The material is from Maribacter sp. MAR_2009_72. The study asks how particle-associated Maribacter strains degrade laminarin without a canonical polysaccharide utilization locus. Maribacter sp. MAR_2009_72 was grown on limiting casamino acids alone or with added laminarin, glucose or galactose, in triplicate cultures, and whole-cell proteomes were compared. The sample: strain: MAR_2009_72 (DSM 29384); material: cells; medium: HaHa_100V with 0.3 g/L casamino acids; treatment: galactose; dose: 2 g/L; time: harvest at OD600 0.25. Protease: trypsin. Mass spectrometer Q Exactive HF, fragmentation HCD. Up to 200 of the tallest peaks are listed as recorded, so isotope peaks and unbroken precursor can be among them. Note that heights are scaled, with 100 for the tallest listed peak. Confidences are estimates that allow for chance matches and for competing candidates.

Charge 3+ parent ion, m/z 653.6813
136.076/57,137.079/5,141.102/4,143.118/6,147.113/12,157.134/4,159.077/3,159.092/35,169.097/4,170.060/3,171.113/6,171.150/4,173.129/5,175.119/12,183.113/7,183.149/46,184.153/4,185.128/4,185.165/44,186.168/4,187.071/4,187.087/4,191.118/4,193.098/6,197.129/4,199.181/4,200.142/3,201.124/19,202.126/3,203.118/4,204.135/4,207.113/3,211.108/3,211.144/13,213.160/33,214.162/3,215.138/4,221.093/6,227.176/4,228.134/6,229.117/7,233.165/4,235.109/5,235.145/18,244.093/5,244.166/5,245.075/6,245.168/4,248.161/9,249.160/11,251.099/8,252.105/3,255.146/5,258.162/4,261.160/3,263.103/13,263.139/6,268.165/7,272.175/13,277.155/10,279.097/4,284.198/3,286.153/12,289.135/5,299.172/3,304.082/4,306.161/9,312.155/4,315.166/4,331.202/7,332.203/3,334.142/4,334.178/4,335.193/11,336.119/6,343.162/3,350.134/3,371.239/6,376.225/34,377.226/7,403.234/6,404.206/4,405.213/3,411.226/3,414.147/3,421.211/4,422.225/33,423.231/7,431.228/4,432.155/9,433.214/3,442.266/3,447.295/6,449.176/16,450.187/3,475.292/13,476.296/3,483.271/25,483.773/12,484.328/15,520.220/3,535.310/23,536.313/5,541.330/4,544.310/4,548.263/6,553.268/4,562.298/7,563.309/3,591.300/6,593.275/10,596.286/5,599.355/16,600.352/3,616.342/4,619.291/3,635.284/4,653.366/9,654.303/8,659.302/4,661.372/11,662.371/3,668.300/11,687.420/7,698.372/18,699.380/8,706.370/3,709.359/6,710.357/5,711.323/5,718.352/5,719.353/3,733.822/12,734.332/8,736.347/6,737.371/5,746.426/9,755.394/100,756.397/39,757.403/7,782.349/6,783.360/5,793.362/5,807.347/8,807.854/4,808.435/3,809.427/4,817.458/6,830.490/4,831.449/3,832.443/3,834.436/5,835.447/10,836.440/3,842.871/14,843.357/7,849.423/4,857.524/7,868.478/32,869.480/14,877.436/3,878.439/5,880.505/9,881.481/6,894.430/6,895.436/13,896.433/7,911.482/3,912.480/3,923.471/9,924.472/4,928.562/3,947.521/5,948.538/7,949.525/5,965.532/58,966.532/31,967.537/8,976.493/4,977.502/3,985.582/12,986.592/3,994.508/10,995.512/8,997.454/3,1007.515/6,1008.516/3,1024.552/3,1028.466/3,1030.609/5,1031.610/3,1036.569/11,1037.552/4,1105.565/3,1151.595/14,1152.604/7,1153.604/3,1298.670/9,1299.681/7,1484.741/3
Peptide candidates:
1) VLYVWFDAPIGYISSTK: near certain, 99%
Elemental formula: C96H139N19O25
Calculated mass: 1958.0190 Da
Precursor error: +1.6 ppm
Intensity explained: 59%
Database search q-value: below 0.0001
Explained peaks: 147.113 -> y1, 248.161 -> y2, 335.193 -> y3, 422.225 -> y4, 535.310 -> y5, 698.372 -> y6, 755.394 -> y7, 868.478 -> y8, 965.532 -> y9, 483.271 -> y9++, 1036.569 -> y10, 1151.595 -> y11, 1298.670 -> y12, 1484.741 -> y13, 213.160 -> b2, 376.225 -> b3, 475.292 -> b4, 661.372 -> b5, 808.435 -> b6, 923.471 -> b7, 994.508 -> b8, 947.521 -> y9-H2O, 976.493 -> b8-H2O, 185.165 -> a2, 447.295 -> a4, 141.102 -> internal AP-CO, 143.118 -> internal IG-CO, 159.077 -> internal DA-CO, 169.097 -> internal AP, 171.113 -> internal IG, 173.129 -> internal IS-CO, 183.113 -> internal IS-H2O, 183.149 -> internal PI-CO, 187.071 -> internal DA, 193.098 -> internal GY-CO, 201.124 -> internal IS, 211.144 -> internal PI, 221.093 -> internal GY, 235.109 -> internal FD-CO, 235.145 -> internal YV-CO, 249.160 -> internal LY-CO, 258.162 -> internal VW-CO, 263.103 -> internal FD, 263.139 -> internal YV, 268.165 -> internal PIG, 277.155 -> internal LY, 286.153 -> internal VW, 334.142 -> internal FDA, 334.178 -> internal IGY, 421.211 -> internal GYIS, 431.228 -> internal PIGY, 520.220 -> internal WFDA, 544.310 -> internal PIGYI, 596.286 -> internal YVWF, 136.076 -> immonium Y, 137.079 -> immonium Y iso1, 184.153 -> internal PI-CO iso1, 186.168 -> a2 iso1, 202.126 -> internal IS iso1, 214.162 -> b2 iso1, 377.226 -> b3 iso1, 423.231 -> y4 iso1, 476.296 -> b4 iso1, 483.773 -> y9++ iso1, 536.313 -> y5 iso1, 662.371 -> b5 iso1, 699.380 -> y6 iso1, 756.397 -> y7 iso1, 757.403 -> y7 iso2, 869.480 -> y8 iso1, 924.472 -> b7 iso1, 966.532 -> y9 iso1, 967.537 -> y9 iso2, 977.502 -> b8-H2O iso1, 995.512 -> b8 iso1, 1152.604 -> y11 iso1, 1153.604 -> y11 iso2, 1299.681 -> y12 iso1
Looks chimeric with: FMDLGAVQLGAGLNTALLR [z=3] - 175.119 -> y1, 635.284 -> b6, 687.420 -> y6, 857.524 -> y8, 928.562 -> y9, 985.582 -> y10